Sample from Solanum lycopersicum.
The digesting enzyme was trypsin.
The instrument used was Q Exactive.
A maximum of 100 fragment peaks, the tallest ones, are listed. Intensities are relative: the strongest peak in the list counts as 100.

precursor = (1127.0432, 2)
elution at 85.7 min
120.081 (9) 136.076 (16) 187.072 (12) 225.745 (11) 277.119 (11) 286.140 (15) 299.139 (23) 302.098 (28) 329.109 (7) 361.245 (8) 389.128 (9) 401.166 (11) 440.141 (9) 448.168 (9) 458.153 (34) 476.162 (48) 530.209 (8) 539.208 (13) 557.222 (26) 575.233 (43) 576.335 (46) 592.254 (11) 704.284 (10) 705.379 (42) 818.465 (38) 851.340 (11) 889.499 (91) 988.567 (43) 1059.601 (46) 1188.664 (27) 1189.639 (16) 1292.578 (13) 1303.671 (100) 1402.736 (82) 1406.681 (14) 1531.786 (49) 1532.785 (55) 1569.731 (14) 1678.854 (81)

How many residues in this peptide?
The peptide is 21 residues long.

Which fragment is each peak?
361.245 is y3 +TIK | 576.335 is y5 +SQ | 705.379 is y6 +E | 818.465 is y7 +L | 889.499 is y8 +A | 988.567 is y9 +V | 1059.601 is y10 +A | 1188.664 is y11 +E | 1303.671 is y12 +D | 1402.736 is y13 +V | 1531.786 is y14 +E | 1678.854 is y15 +F | 476.162 is b5 | 575.233 is b6 +V | 851.340 is b8 +FE | 329.109 is b4-H2O | 458.153 is b5-H2O | 557.222 is b6-H2O | 704.284 is b7-H2O | 448.168 is a5 | 187.072 is internal-GE | 277.119 is internal-FE | 286.140 is internal-GEV | 302.098 is internal-DGE | 389.128 is internal-SDGE | 401.166 is internal-DGEV | 120.081 is imm F | 1532.785 is y14 iso1

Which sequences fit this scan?
SSDGEVFEVDEAVALESQTIK
ID confidence: near certain

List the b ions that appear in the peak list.
b5, b6 and b8.

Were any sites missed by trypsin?
Missed cleavages: none.

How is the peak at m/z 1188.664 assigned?
mz=1188.664; ion=y11; description=the last 11 residues (EAVALESQTIK), charge 1+